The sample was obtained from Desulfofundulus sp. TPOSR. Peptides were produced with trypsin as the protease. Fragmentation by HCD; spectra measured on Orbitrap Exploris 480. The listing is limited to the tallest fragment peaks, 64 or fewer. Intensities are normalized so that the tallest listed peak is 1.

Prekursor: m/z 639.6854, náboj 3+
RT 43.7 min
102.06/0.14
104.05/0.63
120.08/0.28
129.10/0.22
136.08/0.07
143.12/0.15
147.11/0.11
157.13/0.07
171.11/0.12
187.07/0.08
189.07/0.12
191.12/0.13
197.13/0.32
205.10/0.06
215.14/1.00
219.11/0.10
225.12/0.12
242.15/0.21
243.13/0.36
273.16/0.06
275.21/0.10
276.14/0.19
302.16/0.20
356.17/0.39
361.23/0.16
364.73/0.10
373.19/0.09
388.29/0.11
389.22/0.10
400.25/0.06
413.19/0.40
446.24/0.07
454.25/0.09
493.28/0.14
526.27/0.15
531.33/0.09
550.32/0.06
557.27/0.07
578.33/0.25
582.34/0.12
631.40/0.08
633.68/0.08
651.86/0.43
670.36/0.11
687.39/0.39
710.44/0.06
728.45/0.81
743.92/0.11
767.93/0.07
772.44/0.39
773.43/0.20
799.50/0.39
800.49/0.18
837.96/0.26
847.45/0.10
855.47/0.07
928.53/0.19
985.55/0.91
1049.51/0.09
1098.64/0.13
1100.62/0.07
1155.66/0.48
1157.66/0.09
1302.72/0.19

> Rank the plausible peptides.
1. ELMGLAFGLGEAPGWLKK (0.99)

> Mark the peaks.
{"a1": 102.06, "imm M": 104.05, "imm F": 120.08, "y1-H2O": 129.10, "GL-CO internal": 143.12, "y1": 147.11, "GL internal": 171.11, "GE internal": 187.07, "MG internal": 189.07, "AF-CO internal": 191.12, "FG internal": 205.10, "a2": 215.14, "AF internal": 219.11, "b2-H2O": 225.12, "GLA internal": 242.15, "b2": 243.13, "y2": 275.21, "AFG internal": 276.14, "LMG internal": 302.16, "b3-H2O": 356.17, "y6++": 364.73, "MGLA internal": 373.19, "y3": 388.29, "GLAF internal": 389.22, "y7++": 400.25, "b4-H2O": 413.19, "PGWL internal": 454.25, "y9++": 493.28, "b5-H2O": 526.27, "y11++": 578.33, "PGWLK internal": 582.34, "y5": 631.40, "p-H2O+++": 633.68, "y12++": 651.86, "y13++": 687.39, "y6": 728.45, "y14++": 743.92, "y15++": 772.44, "y7": 799.50, "y16++": 837.96, "y8": 928.53, "y9": 985.55, "y10": 1098.64, "y11": 1155.66, "y12": 1302.72}